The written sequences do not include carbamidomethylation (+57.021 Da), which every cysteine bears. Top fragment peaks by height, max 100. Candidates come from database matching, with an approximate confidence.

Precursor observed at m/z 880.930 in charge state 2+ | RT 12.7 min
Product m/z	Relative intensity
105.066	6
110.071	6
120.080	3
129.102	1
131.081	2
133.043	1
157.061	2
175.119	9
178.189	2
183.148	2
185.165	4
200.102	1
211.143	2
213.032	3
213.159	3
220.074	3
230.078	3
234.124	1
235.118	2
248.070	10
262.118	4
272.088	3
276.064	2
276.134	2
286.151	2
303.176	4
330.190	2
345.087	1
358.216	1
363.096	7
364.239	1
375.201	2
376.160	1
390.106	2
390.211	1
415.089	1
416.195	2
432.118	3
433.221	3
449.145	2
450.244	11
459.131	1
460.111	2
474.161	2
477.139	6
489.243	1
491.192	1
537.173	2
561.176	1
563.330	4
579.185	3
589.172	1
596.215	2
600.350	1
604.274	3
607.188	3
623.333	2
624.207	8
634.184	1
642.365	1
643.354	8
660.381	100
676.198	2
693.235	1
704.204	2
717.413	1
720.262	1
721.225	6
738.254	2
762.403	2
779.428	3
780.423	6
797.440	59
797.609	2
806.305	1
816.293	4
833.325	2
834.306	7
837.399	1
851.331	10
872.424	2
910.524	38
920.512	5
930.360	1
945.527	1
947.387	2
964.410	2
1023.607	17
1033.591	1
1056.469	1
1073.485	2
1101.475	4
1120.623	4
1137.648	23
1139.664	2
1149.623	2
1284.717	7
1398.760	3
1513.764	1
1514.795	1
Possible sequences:
* SCDNFNLLHPIFQR | 99%
Modifications: only the fixed ones
Elemental formula: C78H117N23O22S
Bond coverage: 12 of 13
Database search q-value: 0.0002
Measured neutral mass: 1759.845 Da
Fragment annotation: 175.119 y(1), 303.176 y(2), 450.244 y(3), 563.330 y(4), 660.381 y(5), 797.440 y(6), 910.524 y(7), 1023.607 y(8), 1137.648 y(9), 1284.717 y(10), 1398.760 y(11), 248.070 b(2), 363.096 b(3), 477.139 b(4), 624.207 b(5), 738.254 b(6), 851.331 b(7), 964.410 b(8), 1101.475 b(9), 286.151 y(2)-NH3, 433.221 y(3)-NH3, 643.354 y(5)-NH3, 1120.623 y(9)-NH3, 345.087 b(3)-H2O, 459.131 b(4)-H2O, 460.111 b(4)-NH3, 721.225 b(6)-NH3, 833.325 b(7)-H2O, 834.306 b(7)-NH3, 947.387 b(8)-NH3, 220.074 a(2), 449.145 a(4), 596.215 a(5), 1073.485 a(9), 183.148 internal PI-CO, 211.143 internal PI, 230.078 internal DN, 234.124 internal NF-CO, 235.118 internal HP, 262.118 internal NF, 276.064 internal CD, 276.134 internal FQ, 375.201 internal FNL, 376.160 internal NFN, 390.106 internal CDN, 489.243 internal NFNL, 537.173 internal CDNF, 110.071 imm(H), 120.080 imm(F), 133.043 imm(C(cam))

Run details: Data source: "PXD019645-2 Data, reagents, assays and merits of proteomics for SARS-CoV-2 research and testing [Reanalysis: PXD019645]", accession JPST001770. Enzymatic digestion was performed using trypsin. Tandem mass spectra were obtained on Orbitrap Fusion Lumos.